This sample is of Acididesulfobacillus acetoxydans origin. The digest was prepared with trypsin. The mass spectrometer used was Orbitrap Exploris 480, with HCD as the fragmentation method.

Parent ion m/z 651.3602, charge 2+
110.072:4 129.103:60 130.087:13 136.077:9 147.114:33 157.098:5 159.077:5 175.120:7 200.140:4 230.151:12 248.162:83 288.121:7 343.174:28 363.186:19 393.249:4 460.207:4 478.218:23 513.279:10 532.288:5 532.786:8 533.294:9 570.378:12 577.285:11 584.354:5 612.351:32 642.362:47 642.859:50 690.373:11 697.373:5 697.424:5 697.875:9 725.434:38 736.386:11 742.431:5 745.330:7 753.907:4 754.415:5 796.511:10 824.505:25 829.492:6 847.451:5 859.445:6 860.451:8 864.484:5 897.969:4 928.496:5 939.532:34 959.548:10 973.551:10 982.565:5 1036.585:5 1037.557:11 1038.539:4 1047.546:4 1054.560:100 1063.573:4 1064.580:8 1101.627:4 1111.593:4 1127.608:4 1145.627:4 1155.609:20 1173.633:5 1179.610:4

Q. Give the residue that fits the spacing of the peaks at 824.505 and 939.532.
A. The residue mass of aspartate (D) is 115.027, which matches the gap of 115.027.

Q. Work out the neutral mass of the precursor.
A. By the relation M = (m/z − 1.00728) × 2, M is 1300.706 Da.

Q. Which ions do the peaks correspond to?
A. b10 (1054.560), y2 (248.162), y1-H2O (129.103), prec-H2O++ 13C (642.859), prec-H2O++ (642.362), b7 (725.434), b9 (939.532), y1 (147.114), b6 (612.351), b3 (343.174), b8 (824.505), y4 (478.218), b11 (1155.609), y3 (363.186), y1-NH3 (130.087), y2-H2O (230.151), y5 (577.285), y6 (690.373), y9 (959.548), a8 (796.511), b5 (513.279), a6 (584.354), y11-H2O (1127.608), y4-H2O (460.207)

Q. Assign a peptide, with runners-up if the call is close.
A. RADGIVLVDDTK
Probability correct: 0.99
Close rivals: none

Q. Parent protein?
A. 4Fe-4S ferredoxin-type, iron-sulphur binding domain protein (DEACI_1012, A0A8S0W772), residues 80 to 91.

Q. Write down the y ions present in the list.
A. y1, y2, y3, y4, y5, y6 and y9.